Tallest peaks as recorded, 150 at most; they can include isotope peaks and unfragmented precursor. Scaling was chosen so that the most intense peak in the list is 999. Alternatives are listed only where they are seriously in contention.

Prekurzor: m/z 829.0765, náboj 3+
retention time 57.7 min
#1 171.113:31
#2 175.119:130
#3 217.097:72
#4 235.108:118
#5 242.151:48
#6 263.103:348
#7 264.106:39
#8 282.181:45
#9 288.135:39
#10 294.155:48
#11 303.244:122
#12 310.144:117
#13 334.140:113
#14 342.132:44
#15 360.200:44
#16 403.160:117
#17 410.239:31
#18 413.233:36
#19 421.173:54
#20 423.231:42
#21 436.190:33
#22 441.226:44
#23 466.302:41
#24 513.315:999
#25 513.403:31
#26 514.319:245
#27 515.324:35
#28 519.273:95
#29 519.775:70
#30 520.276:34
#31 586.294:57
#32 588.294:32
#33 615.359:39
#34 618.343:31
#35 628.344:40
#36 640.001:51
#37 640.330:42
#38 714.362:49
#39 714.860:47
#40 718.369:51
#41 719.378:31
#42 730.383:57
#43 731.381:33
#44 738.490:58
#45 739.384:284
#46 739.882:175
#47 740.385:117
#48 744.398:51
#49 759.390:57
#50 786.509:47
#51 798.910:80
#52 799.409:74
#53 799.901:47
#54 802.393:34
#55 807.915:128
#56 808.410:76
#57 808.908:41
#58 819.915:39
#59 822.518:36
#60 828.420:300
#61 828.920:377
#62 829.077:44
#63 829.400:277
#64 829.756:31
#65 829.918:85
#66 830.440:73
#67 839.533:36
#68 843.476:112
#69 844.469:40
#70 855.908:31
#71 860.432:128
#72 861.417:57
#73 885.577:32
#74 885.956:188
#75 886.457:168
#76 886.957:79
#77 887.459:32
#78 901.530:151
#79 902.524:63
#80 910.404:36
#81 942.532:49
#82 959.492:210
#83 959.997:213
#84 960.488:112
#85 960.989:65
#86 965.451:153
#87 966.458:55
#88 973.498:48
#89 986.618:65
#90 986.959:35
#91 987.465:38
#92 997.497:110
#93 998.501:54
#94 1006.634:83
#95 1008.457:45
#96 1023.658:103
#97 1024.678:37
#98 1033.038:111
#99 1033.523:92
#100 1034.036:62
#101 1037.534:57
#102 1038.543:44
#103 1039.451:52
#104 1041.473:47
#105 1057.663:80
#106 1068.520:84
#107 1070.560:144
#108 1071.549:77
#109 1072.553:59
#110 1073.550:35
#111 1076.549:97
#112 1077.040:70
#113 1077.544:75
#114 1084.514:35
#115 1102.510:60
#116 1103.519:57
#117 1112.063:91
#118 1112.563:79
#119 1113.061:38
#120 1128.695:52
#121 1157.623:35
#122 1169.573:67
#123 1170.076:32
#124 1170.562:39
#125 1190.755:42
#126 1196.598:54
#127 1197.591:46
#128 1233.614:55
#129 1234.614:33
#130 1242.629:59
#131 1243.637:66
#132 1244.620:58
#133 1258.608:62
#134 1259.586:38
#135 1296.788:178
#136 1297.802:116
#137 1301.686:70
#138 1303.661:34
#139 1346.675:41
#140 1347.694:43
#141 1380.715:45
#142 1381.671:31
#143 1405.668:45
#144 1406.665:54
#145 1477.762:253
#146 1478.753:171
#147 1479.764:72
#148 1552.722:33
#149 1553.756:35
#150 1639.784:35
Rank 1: FDASFFGVHPK[Propionyl]QAHTMDPQLR (confidence 0.90)
Calculated monoisotopic mass: 2484.2008 Da
Mass error: +2.7 ppm
Bond coverage: 17 of 20
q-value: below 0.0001
Source protein: Fatty acid synthase (FASN, P49327)
Residues: 60-80
Observed mass: 2484.208 Da
Marked peaks:
y1 175.119
a2 235.108
internal QL 242.151
b2 263.103
b2 13C 264.106
internal PK[Propionyl] 282.181
internal GVH 294.155
b3 334.140
b4-H2O 403.160
internal PK[Propionyl]Q 410.239
b4 421.173
internal FGVH 441.226
y4 513.315
y4 13C 514.319
y4 13C2 515.324
y5 628.344
y12-H2O++ 730.383
y12++ 739.384
y12++ 13C 739.882
y12++ 13C2 740.385
y6 759.390
y13-H2O++ 798.910
y13-H2O++ 13C 799.409
y13++ 807.915
y13++ 13C 808.410
y13++ 13C2 808.908
parent+++ 829.077
y7 860.432
y15++ 885.956
y15++ 13C 886.457
y15++ 13C2 886.957
y15++ 13C3 887.459
y16++ 959.492
y16++ 13C 959.997
y8 997.497
y8 13C 998.501
b9 1008.457
y17++ 1033.038
y9 1068.520
y18++ 1076.549
y19++ 1112.063
y19++ 13C 1112.563
y19++ 13C2 1113.061
y20++ 1169.573
y20++ 13C 1170.076
y10 1196.598
y10 13C 1197.591
y11 1380.715
y12 1477.762
y12 13C 1478.753
y12 13C2 1479.764

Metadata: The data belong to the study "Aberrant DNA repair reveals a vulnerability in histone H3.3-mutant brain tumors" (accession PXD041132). Biological source: Homo sapiens. Conditions of this sample: strain: U2OS; material: cells (histone gel bands from total extract). Cleavage enzyme: trypsin. Setup: Q Exactive HF, HCD.